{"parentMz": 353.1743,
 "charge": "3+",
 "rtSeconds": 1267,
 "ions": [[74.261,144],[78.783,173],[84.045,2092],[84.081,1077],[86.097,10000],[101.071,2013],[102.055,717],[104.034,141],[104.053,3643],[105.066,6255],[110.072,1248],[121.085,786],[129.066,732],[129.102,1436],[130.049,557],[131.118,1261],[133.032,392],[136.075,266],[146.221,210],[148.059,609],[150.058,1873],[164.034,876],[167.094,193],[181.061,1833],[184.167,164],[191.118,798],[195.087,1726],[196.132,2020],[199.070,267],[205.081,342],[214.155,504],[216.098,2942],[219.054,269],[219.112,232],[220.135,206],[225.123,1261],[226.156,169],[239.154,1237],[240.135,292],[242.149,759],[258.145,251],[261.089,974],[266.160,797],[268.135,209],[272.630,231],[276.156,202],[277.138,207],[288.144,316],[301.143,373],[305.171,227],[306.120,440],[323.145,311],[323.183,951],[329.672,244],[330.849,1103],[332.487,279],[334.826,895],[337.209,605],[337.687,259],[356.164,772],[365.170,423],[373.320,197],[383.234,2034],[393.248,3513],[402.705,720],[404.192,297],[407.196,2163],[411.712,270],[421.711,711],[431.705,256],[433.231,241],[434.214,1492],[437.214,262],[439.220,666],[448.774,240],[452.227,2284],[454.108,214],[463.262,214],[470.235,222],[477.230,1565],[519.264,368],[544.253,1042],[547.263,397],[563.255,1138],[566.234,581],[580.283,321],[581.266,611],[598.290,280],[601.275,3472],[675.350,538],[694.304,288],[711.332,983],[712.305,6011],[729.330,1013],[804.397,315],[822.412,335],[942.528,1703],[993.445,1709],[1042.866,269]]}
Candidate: SQIQGHKEM
ID confidence: 0.99
Modified residues: none
Elemental formula: C43H72N14O15S
Calculated monoisotopic mass: 1056.5022 Da
Matched intensity: 48%
Cleavages seen: 6 of 8
Source protein: Sorting nexin-8 (SNX8, Q9Y5X2)
Residues: 421-429
Precursor neutral mass: 1056.501 Da
Order not fixed by the main ion series: S1-Q2, K7-E8
Marked peaks: [(86.10, "Imm-L/I"), (712.31, "y6-NH3"), (104.05, "Imm-M"), (601.28, "y5"), (216.10, "b2"), (452.23, "int GHKE"), (407.20, "y3"), (84.05, "Imm-E-H2O"), (101.07, "Imm-Q"), (150.06, "y1"), (477.23, "y8-NH3++"), (110.07, "Imm-H"), (84.08, "Imm-K-NH3"), (544.25, "y4"), (729.33, "y6"), (261.09, "y2-H2O"), (323.18, "int GHK"), (356.16, "y6-H2O++"), (102.06, "Imm-E"), (421.71, "y7++"), (365.17, "y6++"), (301.14, "y5++"), (323.15, "int QGH"), (199.07, "b2-NH3"), (272.63, "y4++")]

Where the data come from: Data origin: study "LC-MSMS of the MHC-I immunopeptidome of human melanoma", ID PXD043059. The sample was obtained from Homo sapiens. The sample: extract: MHC class I immunoprecipitated peptides. Enzyme field: none; sample not digested. The instrument was orbitrap.